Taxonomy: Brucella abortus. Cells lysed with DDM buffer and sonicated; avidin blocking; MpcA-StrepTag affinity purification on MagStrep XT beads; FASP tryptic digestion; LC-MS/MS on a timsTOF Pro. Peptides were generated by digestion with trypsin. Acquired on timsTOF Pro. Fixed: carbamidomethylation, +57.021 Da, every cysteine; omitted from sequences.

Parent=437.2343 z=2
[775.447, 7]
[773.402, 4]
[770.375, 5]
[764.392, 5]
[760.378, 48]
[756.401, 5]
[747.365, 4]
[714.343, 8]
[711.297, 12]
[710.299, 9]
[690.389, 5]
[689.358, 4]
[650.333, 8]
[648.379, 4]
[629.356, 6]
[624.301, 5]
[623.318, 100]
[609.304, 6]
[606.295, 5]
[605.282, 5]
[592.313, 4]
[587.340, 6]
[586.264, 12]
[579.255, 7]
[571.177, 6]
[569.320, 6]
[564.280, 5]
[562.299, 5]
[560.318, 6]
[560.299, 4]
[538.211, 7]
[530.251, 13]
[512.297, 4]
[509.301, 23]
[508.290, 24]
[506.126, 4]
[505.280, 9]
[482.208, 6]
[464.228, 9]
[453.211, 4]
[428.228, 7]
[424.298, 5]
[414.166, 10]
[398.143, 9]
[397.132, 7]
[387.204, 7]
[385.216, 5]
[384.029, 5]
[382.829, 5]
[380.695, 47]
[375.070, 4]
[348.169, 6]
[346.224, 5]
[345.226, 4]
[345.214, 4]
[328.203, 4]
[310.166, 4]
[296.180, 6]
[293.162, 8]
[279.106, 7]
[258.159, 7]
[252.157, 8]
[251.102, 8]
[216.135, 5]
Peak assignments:
  345.226 y3 +LGR
  508.290 y4 +Y
  623.318 y5 +D
  760.378 y6 +H
  380.695 y6(2+)
  328.203 y3-NH3
  606.295 y5-NH3
  348.169 b3-H2O
  428.228 prec-H2O(2+)
Suggested sequence: IHDYLGR (0.98)
Modifications: none
Molecular formula: C39H60N12O11
Monoisotopic mass: 872.4505 Da
Mass error: +4.1 ppm
Intensity explained: 40%
Protein: tRNA threonylcarbamoyladenosine biosynthesis protein TsaE (BruAb1_2075, Q57AG0)
Protein positions: 477-483
Protein's organism: Brucella abortus